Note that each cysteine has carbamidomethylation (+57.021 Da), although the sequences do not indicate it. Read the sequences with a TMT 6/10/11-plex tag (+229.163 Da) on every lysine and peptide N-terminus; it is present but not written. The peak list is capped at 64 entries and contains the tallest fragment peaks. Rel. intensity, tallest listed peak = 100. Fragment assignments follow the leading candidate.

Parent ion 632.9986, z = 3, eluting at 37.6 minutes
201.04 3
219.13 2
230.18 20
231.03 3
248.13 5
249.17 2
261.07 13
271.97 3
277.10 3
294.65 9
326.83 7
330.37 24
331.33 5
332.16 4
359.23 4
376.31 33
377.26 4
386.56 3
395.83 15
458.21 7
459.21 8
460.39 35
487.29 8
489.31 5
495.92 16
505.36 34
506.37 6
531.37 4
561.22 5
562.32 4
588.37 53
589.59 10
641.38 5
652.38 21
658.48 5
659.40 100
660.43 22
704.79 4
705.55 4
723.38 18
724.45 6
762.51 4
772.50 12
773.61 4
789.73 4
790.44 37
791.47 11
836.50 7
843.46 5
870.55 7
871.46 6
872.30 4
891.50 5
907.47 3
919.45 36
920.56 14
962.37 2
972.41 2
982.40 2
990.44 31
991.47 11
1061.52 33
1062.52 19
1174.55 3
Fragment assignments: 230.18 = b2++; 294.65 = b3++; 326.83 = y3++; 330.37 = b4++; 359.23 = y1-NH3; 376.31 = y1; 377.26 = y1 isotope; 395.83 = b5++; 459.21 = b2; 460.39 = b6++; 495.92 = b7++; 505.36 = y2; 506.37 = y2 isotope; 531.37 = b8++; 588.37 = b3; 641.38 = b4-H2O; 652.38 = y3; 659.40 = b4; 660.43 = b4 isotope; 723.38 = y4; 724.45 = y4 isotope; 772.50 = b5-H2O; 773.61 = b5-H2O isotope; 790.44 = b5; 791.47 = b5 isotope; 836.50 = y5; 907.47 = y6; 919.45 = b6; 920.56 = b6 isotope; 990.44 = b7; 991.47 = b7 isotope; 1061.52 = b8; 1062.52 = b8 isotope; 1174.55 = b9
Candidates:
* TQEAMEAALAM[Oxidation]EK - 99%
Modifications: oxidation on M11; Chemical formula: C74[13C]8H139N17[15N]2O27S2; Calculated mass: 1895.9738 Da; Matched intensity: 83%; Backbone bonds with an ion: 11 of 12; Residues whose order the peaks leave open: T1-Q2

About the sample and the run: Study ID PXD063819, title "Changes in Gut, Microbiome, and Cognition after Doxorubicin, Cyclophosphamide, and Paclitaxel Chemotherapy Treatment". The biological source of the sample is Mus musculus. Protein digestion was performed with trypsin. Tandem mass spectra were obtained on Orbitrap Eclipse. Expect fragment mass errors of up to 0.5 m/z.